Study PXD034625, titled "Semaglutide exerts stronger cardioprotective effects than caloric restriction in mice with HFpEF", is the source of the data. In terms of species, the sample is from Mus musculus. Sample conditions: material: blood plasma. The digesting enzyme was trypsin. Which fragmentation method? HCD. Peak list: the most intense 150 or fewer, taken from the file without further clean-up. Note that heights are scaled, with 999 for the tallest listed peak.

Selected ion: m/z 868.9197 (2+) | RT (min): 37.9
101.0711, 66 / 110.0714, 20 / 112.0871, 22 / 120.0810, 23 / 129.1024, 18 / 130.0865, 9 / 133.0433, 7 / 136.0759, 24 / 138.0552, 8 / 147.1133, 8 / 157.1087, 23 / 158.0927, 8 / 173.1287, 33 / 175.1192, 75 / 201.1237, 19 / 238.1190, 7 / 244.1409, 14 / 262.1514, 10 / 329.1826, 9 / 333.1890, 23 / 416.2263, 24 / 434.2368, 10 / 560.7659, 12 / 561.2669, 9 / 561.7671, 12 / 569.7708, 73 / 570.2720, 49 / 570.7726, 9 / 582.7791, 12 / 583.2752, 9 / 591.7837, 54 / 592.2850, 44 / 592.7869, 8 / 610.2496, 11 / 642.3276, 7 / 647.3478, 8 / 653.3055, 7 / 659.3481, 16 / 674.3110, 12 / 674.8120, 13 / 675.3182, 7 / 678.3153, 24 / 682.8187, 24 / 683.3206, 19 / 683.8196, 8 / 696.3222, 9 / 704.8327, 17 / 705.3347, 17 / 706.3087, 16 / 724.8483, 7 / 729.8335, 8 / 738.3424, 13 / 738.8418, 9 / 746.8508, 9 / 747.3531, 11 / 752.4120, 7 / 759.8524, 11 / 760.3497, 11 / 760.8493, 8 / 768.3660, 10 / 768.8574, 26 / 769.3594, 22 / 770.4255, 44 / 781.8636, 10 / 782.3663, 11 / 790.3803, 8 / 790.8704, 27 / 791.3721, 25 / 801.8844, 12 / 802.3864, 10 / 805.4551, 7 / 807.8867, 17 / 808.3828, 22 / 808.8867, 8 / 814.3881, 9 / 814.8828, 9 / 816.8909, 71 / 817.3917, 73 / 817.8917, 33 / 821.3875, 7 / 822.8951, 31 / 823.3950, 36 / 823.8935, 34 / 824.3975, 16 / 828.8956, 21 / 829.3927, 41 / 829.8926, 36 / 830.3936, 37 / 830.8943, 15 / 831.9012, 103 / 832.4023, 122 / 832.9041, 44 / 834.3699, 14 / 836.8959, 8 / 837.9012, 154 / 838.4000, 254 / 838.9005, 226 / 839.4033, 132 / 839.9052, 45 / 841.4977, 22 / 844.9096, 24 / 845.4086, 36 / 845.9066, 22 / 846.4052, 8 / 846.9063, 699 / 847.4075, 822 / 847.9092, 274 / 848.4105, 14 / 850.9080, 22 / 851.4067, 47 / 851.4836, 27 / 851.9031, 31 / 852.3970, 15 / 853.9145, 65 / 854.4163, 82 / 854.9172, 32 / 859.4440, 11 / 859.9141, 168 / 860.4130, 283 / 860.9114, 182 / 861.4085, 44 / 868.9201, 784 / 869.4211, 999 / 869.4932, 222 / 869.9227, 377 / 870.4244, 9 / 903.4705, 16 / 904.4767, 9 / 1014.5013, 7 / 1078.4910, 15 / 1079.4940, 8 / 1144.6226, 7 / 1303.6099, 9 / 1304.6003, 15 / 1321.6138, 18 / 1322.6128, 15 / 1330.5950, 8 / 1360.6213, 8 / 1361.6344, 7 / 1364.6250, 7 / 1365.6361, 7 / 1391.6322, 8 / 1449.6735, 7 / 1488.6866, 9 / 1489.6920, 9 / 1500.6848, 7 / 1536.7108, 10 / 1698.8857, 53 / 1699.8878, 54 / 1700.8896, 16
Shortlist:
#1 SLQPEIQPFPQTASR plus a calcium ion in place of two protons (+37.947 Da), site not determined (moderate)
Measured neutral mass: 1735.825 Da
What each peak is:
m/z 869.4211: precursor++ isotope
m/z 868.9201: precursor++
m/z 869.9227: precursor++ 2nd isotope
m/z 860.4130: precursor-NH3++
m/z 860.9114: precursor-NH3++ isotope
m/z 859.9141: precursor-H2O++
m/z 175.1192: y1
m/z 817.3917: y14-NH3++ isotope
m/z 816.8909: y14-NH3++
m/z 101.0711: Q immonium
m/z 861.4085: precursor-NH3++ 2nd isotope
m/z 173.1287: a2
m/z 817.8917: y14-NH3++ 2nd isotope
m/z 768.8574: y13++
m/z 416.2263: y4-H2O
m/z 678.3153: a6
m/z 333.1890: y3
m/z 157.1087: y1-H2O
m/z 120.0810: F immonium
m/z 769.3594: y13++ isotope
m/z 112.0871: R-NH3 immonium
m/z 201.1237: b2
m/z 704.8327: y12++
m/z 705.3347: y12++ isotope
m/z 706.3087: b6
m/z 659.3481: y6
m/z 903.4705: y8
m/z 1078.4910: b9
m/z 834.3699: b7
m/z 244.1409: y2-H2O
m/z 759.8524: y13-H2O++
m/z 760.3497: y13-H2O++ isotope
m/z 1536.7108: y13
m/z 434.2368: y4
m/z 262.1514: y2
m/z 696.3222: y12-NH3++
m/z 904.4767: y8 isotope
m/z 870.4244: precursor++ 3rd isotope
m/z 329.1826: b3
m/z 1303.6099: b11
m/z 760.8493: y13-H2O++ 2nd isotope
m/z 158.0927: y1-NH3
m/z 1079.4940: b9 isotope
m/z 1391.6322: y12-NH3
m/z 642.3276: y6-NH3
m/z 1144.6226: y10
m/z 1014.5013: y9-NH3